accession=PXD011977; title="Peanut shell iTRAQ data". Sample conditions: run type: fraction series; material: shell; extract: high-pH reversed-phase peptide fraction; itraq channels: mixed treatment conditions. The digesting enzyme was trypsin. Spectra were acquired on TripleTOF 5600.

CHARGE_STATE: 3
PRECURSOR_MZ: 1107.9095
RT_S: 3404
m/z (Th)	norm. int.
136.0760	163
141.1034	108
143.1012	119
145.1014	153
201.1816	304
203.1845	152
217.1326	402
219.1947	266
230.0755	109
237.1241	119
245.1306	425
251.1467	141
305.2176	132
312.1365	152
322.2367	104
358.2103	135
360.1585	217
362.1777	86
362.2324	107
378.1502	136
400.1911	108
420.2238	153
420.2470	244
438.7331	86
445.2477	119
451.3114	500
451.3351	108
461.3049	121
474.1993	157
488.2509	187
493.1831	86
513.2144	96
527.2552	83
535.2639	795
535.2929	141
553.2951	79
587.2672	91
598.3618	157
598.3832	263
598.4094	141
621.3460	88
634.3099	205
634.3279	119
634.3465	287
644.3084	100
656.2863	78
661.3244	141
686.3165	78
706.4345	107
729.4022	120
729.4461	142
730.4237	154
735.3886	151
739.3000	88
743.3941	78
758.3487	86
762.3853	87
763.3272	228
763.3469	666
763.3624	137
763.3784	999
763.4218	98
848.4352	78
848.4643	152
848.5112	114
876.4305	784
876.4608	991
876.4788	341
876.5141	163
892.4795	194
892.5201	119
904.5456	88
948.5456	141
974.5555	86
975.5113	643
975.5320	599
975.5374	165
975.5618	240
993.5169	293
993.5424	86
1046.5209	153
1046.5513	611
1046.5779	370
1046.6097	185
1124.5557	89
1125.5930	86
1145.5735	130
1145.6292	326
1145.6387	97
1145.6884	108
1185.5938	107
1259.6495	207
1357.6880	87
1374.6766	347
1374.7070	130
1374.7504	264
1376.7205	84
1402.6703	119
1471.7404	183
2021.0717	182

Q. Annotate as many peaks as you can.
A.
mz,ion
451.31,y1
598.38,y2
892.48,y4
993.54,y5
1402.67,y8
420.25,b1
535.26,b2
634.33,b3
763.38,b4
876.46,b5
975.53,b6
1046.58,b7
1145.64,b8
1374.71,b10
1471.74,b11
1357.69,b10-NH3
735.39,a4
848.46,a5
358.21,internal PFI
360.16,internal DPF
445.25,internal PFIS
474.20,internal NDPF
661.32,internal PFISTD
136.08,imm. Y

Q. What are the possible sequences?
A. (+304.21)-DDVELVAVNDPFISTDYMTYMFK(+304.21)
ID confidence: very high

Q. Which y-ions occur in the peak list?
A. y1, y2, y4, y5 and y8.